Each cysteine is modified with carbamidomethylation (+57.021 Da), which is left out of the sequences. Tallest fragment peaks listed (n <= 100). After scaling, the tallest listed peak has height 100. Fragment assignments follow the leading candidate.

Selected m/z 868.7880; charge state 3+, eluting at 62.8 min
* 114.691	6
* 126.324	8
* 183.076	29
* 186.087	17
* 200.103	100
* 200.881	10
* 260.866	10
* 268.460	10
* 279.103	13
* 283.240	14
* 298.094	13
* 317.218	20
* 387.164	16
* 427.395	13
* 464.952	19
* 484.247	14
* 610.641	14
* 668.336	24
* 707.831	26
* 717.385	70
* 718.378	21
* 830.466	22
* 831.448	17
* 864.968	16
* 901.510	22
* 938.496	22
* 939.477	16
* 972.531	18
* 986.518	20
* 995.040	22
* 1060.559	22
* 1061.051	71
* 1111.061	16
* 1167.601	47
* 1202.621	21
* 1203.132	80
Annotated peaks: b(2)-NH3 = 183.076, internal AN = 186.087, b(2) = 200.103, y(3) = 317.218, b(5) = 484.247, y(7) = 717.385, y(8) = 830.466, y(16)²⁺ = 864.968, y(9) = 901.510, y(17)²⁺ = 938.496, y(10) = 972.531, y(18)-NH3²⁺ = 986.518, y(18)²⁺ = 995.040, y(19)²⁺ = 1060.559, y(22)²⁺ = 1202.621, y(22)²⁺ M+1 = 1203.132
Interpretation: AQANVMLFLEEKEQAALSQANGIK via the M+1 peak
Estimated probability: 0.90
Modifications: none
Formula: C113H187N31O37S
Share of listed intensity explained: 57%
Observed mass: 2603.342 Da (M+1 peak)
Residues the ladder does not order: A1-Q2, A3-V5, L9-Q14, S18-N21, G22-K24

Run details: Sample species: Homo sapiens. The proteins had been digested by trypsin. Fragmentation type: HCD.